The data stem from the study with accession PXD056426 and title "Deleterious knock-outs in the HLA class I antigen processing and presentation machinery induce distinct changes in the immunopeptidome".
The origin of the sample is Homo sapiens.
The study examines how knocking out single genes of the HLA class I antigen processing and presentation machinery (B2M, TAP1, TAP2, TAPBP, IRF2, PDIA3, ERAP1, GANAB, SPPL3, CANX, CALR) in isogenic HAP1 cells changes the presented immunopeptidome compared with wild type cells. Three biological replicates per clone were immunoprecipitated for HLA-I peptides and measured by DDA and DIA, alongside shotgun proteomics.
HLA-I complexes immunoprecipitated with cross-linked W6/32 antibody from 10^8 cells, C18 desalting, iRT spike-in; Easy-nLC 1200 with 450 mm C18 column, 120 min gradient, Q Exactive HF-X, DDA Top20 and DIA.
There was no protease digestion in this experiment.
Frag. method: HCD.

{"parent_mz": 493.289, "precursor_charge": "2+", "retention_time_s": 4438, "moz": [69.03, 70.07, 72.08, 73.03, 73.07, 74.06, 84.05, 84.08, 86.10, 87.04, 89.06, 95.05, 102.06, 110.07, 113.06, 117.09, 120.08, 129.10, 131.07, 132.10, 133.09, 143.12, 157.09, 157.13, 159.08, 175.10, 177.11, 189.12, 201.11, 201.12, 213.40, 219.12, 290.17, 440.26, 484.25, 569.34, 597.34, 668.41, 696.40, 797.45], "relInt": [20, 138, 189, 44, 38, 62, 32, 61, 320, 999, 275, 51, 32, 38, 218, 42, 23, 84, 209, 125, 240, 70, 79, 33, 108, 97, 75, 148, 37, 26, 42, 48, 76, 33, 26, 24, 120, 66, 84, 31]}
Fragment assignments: 86.10: imm L/I, 72.08: imm V, 189.12: y2, 70.07: imm P, 132.10: y1, 597.34: b5, 696.40: b6, 290.17: y3, 668.41: a6, 74.06: imm T, 84.05: imm E-H2O, 102.06: imm E, 797.45: b7, 484.25: b4, 569.34: a5
Proposed peptide: REPTLVTGL
Est. probability: 99%
Runners-up: n/a
Mods: none | Calculated mass: 984.5604 Da | Backbone bonds with an ion: 5 of 8 | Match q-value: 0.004 | Organism: Homo sapiens | Observed mass: 984.563 Da